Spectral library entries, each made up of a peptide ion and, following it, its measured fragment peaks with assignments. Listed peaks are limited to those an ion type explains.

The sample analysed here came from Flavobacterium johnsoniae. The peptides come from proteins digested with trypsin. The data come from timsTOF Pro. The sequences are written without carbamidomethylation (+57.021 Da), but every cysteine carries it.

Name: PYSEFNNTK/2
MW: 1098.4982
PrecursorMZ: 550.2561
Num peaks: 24
233.126 14 a2
261.120 4 b2
345.179 3 y3-NH3
348.156 8 b3
362.202 4 y3
364.150 1 int SEF
376.159 2 int FNN
411.195 1 y7-H2O^2+
449.205 2 a4
459.187 2 b4-H2O
459.215 1 y4-NH3
476.245 3 y4
477.195 3 b4
493.213 3 y8-NH3^2+
605.299 4 y5-H2O
606.251 2 b5-H2O
623.315 12 y5
738.299 2 b6
752.353 16 y6
821.365 10 y7-H2O
839.388 96 y7
984.429 16 y8-H2O
1002.453 58 y8
1099.507 100 parent
Confidence in the match: 99%

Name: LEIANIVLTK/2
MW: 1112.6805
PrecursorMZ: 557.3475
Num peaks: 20
230.149 5 y2-H2O
248.162 4 y2
327.202 4 int NIV
343.234 11 y3-H2O
356.222 5 b3
361.242 11 y3
427.248 7 b4
440.289 3 int NIVL
460.310 13 y4
573.395 9 y5
654.388 5 b6
687.438 24 y6
736.423 6 b7-NH3
740.476 5 y7-H2O
753.451 4 b7
758.477 65 y7
871.558 100 y8
983.593 3 y9-NH3
1000.607 8 y9
1001.609 10 y9 M+1
Confidence in the match: 99%

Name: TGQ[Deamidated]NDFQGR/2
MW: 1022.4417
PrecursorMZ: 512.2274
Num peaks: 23
232.137 8 y2
260.124 7 a3
288.117 39 b3
343.170 7 y3-NH3
360.201 27 y3
402.164 6 b4
424.188 7 y7-H2O^2+
453.195 6 y8-NH3^2+
461.702 6 y8^2+
490.245 7 y4-NH3
500.157 5 b5-NH3
503.222 10 parent-H2O^2+
503.719 13 parent-NH3^2+
507.268 54 y4
622.295 84 y5
647.242 4 b6-NH3
664.256 5 b6
719.311 31 y6-NH3
736.330 100 y6
848.355 12 y7-NH3
865.372 27 y7
905.375 10 y8-NH3
922.398 45 y8
Confidence in the match: 98%